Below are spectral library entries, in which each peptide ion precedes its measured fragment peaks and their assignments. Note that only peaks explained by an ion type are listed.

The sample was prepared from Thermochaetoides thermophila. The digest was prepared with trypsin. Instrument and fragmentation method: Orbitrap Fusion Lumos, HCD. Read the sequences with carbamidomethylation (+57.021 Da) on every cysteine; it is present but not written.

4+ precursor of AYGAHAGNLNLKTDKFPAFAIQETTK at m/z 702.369
207.113,"54" "a2+"
209.103,"12" "internal AH"
219.113,"7" "internal AF"
235.108,"16" "b2+"
248.161,"17" "y2+"
266.125,"14" "internal GAH"
292.129,"33" "b3+"
316.166,"14" "internal FPA"
345.177,"8" "internal KTD"
349.208,"22" "y3+"
387.203,"13" "y7-NH3++"
472.231,"14" "a5+"
478.251,"21" "y4+"
492.246,"11" "internal TDKF"
500.225,"24" "b5+"
543.270,"8" "a6+"
553.298,"41" "y10++"
571.264,"20" "b6+"
588.300,"10" "y5-H2O+"
589.286,"20" "y5-NH3+"
606.310,"46" "y5+"
643.843,"7" "y24++++"
644.094,"10" "y24++++ iso1"
713.857,"11" "b14++"
719.393,"67" "y6+"
734.389,"10" "b21+++"
742.327,"24" "b8+"
777.904,"19" "b15++"
790.431,"88" "y7+"
798.917,"8" "y14++"
815.437,"9" "y22+++"
815.770,"15" "y22+++ iso1"
842.434,"20" "b16-H2O++"
851.439,"35" "b16++"
855.411,"26" "b9+"
858.122,"12" "y24+++"
862.964,"13" "y15++"
935.491,"8" "b18++"
937.499,"100" "y8+"
969.454,"36" "b10+"
1008.535,"48" "y9+"
1082.537,"27" "b11+"
1105.588,"86" "y10+"
1252.657,"13" "y11+"
Assignment confidence: 0.99

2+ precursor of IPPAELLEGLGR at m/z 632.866
183.149,"14" "a2+"
211.144,"10" "b2+"
402.247,"3" "y4+"
527.797,"12" "y10++"
531.288,"4" "y5+"
576.324,"100" "y11++"
644.372,"4" "y6+"
757.459,"3" "y7+"
886.501,"6" "y8+"
957.540,"5" "y9+"
1054.587,"71" "y10+"
1151.632,"2" "y11+"
Assignment confidence: 0.99

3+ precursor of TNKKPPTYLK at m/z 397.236
216.098,"31" "b2+"
260.196,"20" "y2+"
362.171,"21" "internal PTY"
423.261,"25" "y3+"
487.807,"33" "y8++"
572.310,"20" "internal PPTYL"
621.362,"53" "y5+"
700.399,"30" "y6-H2O+"
718.412,"100" "y6+"
Assignment confidence: 0.99

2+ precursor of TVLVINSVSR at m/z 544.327
183.113,"8" "b2-H2O+"
185.165,"19" "internal VL-CO"
187.108,"3" "internal SV"
201.123,"63" "b2+"
213.160,"12" "internal VL"
262.151,"4" "y2+"
314.207,"29" "b3+"
413.275,"6" "b4+"
448.249,"8" "y4+"
562.293,"33" "y5+"
658.352,"4" "y6-NH3+"
675.378,"80" "y6+"
774.445,"54" "y7+"
887.530,"100" "y8+"
Assignment confidence: 0.99

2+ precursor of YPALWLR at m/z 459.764
185.127,"10" "internal AL"
378.232,"69" "y6++"
474.282,"25" "y3+"
587.365,"59" "y4+"
658.403,"100" "y5+"
755.456,"52" "y6+"
Assignment confidence: 0.99

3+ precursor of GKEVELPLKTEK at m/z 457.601
183.149,"9" "internal LP-CO"
186.123,"27" "b2+"
201.123,"28" "internal EV-CO"
211.107,"13" "internal EV-H2O"
211.144,"9" "internal LP"
229.118,"26" "internal EV"
242.186,"7" "internal LK"
258.145,"8" "y2-H2O+"
297.156,"10" "b3-H2O+"
315.166,"10" "b3+"
339.238,"8" "internal PLK"
340.150,"11" "internal EVE-H2O"
358.160,"18" "internal EVE"
358.221,"36" "y6++"
359.193,"7" "y3-H2O+"
377.203,"22" "y3+"
414.233,"5" "b4+"
414.762,"7" "y7++"
438.594,"6" "y11+++"
487.286,"5" "y4-H2O+"
505.299,"15" "y4+"
525.265,"7" "b5-H2O+"
528.818,"6" "y9++"
543.277,"27" "b5+"
569.330,"7" "internal PLKTE"
584.332,"15" "y10-H2O++"
593.339,"18" "y10++"
618.382,"21" "y5+"
656.360,"17" "b6+"
697.424,"9" "y6-H2O+"
715.434,"100" "y6+"
828.519,"14" "y7+"
957.561,"15" "y8+"
Assignment confidence: 0.99